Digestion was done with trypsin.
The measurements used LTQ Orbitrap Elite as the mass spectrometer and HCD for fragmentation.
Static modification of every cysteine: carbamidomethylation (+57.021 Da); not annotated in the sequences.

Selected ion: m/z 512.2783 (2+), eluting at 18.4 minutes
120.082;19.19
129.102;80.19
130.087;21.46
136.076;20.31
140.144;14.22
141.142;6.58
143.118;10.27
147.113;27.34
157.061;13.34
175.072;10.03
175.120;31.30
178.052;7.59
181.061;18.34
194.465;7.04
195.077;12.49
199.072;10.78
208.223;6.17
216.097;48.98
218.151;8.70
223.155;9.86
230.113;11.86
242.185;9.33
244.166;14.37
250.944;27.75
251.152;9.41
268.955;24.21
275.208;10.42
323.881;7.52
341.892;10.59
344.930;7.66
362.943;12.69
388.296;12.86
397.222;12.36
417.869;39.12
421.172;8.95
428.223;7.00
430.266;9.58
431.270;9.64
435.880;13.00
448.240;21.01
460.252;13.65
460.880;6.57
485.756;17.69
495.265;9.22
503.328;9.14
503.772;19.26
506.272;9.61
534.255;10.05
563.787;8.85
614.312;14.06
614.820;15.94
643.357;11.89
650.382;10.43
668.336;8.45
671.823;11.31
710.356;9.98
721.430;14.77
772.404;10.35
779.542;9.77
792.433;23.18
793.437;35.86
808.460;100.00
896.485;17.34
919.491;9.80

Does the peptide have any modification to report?
No.

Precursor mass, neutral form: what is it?
A neutral mass of 1022.542 Da follows from (m/z − 1.00728) × 2.

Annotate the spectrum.
y1 147.113 | y2 275.208 | y3 388.296 | y4 503.328 | y5 650.382 | y6 721.430 | y7 808.460 | b2 216.097 | y1-H2O 129.102 | y1-NH3 130.087 | y8-NH3 919.491 | y8-NH3^2 460.252 | b2-NH3 199.072 | parent-NH3^2 503.772 | internal-SAFD 421.172 | imm F 120.082

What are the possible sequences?
SQSAFDLKK - 99%

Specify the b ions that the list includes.
b2.

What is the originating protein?
Structural maintenance of chromosomes protein 2 (SMC2, O95347), residues 313 to 321.

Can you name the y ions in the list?
y1, y2, y3, y4, y5, y6 and y7.